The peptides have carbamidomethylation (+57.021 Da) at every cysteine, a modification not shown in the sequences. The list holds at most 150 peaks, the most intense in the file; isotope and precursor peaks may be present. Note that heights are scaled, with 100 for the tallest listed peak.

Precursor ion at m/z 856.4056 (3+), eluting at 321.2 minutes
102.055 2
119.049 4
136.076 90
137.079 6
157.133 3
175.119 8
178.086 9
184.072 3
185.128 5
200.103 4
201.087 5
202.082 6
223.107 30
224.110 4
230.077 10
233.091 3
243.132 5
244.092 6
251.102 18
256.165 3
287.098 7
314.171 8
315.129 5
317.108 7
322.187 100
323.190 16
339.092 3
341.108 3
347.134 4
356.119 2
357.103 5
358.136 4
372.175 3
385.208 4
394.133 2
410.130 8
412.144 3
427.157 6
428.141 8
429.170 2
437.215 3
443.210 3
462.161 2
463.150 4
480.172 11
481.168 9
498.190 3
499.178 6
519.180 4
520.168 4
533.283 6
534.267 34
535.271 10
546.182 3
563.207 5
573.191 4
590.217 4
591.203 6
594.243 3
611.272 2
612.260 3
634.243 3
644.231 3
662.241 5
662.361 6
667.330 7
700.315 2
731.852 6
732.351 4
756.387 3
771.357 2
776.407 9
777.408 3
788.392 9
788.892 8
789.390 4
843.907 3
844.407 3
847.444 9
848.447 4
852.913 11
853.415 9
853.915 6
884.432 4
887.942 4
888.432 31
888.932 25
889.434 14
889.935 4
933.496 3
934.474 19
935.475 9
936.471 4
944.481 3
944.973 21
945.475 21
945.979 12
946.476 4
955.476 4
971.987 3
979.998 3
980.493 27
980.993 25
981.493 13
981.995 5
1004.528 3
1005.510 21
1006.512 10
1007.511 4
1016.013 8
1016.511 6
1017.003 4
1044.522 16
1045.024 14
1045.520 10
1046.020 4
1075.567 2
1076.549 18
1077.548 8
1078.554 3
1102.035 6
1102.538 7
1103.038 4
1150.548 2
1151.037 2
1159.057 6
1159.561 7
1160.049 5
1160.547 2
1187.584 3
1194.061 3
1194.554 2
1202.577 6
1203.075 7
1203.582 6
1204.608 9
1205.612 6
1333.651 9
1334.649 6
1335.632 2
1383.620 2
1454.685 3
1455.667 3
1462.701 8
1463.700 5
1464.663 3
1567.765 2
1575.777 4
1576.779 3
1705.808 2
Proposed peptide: YSNDGAALAELEEQAASANKPN(deam)FR
ID confidence: firm
Other possibilities: none found
PTMs: deamidation on N22 | Theoretical neutral mass: 2566.1936 Da | Bonds covered: 23 of 23 | Organism: Homo sapiens | Measured neutral mass: 2566.195 Da
Interpreted peaks: 175.119 (y1); 322.187 (y2); 437.215 (y3); 534.267 (y4); 662.361 (y5); 776.407 (y6); 847.444 (y7); 934.474 (y8); 1005.510 (y9); 1076.549 (y10); 1204.608 (y11); 1333.651 (y12); 667.330 (y12++); 1462.701 (y13); 731.852 (y13++); 1575.777 (y14); 788.392 (y14++); 852.913 (y15++); 888.432 (y16++); 944.973 (y17++); 980.493 (y18++); 1016.013 (y19++); 1044.522 (y20++); 1102.035 (y21++); 1159.057 (y22++); 1202.577 (y23++); 251.102 (b2); 480.172 (b4); 1187.584 (y11-NH3); 843.907 (y15-H2O++); 1150.548 (y22-NH3++); 1194.061 (y23-NH3++); 233.091 (b2-H2O); 347.134 (b3-H2O); 462.161 (b4-H2O); 463.150 (b4-NH3); 519.180 (b5-H2O); 520.168 (b5-NH3); 590.217 (b6-H2O); 591.203 (b6-NH3); 662.241 (b7-NH3); 223.107 (a2); 157.133 (int. AL-CO); 184.072 (int. SN-H2O); 185.128 (int. AL); 200.103 (int. QA); 201.087 (int. AE); 202.082 (int. SN); 230.077 (int. ND); 243.132 (int. EL); 244.092 (int. DGA); 256.165 (int. AAL); 287.098 (int. NDG); 314.171 (int. LAE); 315.129 (int. DGAA); 317.108 (int. SND); 358.136 (int. NDGA); 372.175 (int. ELE); 385.208 (int. ALAE); 102.055 (immonium E); 136.076 (immonium Y); 137.079 (immonium Y M+1); 224.110 (a2 M+1); 323.190 (y2 M+1); 535.271 (y4 M+1); 732.351 (y13++ M+1); 777.408 (y6 M+1); 788.892 (y14++ M+1); 789.390 (y14++ M+2); 844.407 (y15-H2O++ M+1); 848.447 (y7 M+1); 853.415 (y15++ M+1); 853.915 (y15++ M+2); 888.932 (y16++ M+1); 889.434 (y16++ M+2); 889.935 (y16++ M+3); 935.475 (y8 M+1); 936.471 (y8 M+2); 945.475 (y17++ M+1); 945.979 (y17++ M+2); 946.476 (y17++ M+3); 980.993 (y18++ M+1); 981.493 (y18++ M+2); 981.995 (y18++ M+3); 1006.512 (y9 M+1); 1007.511 (y9 M+2); 1016.511 (y19++ M+1); 1045.024 (y20++ M+1); 1045.520 (y20++ M+2); 1046.020 (y20++ M+3); 1077.548 (y10 M+1); 1078.554 (y10 M+2); 1102.538 (y21++ M+1); 1103.038 (y21++ M+2); 1159.561 (y22++ M+1); 1194.554 (y23-NH3++ M+1); 1203.075 (y23++ M+1); 1203.582 (y23++ M+2); 1205.612 (y11 M+1); 1334.649 (y12 M+1); 1463.700 (y13 M+1); 1576.779 (y14 M+1)

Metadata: Material from Homo sapiens was analysed. Recorded for this sample: material: ejaculated spermatozoa. Proteins were digested with trypsin. Fragmentation was done with HCD.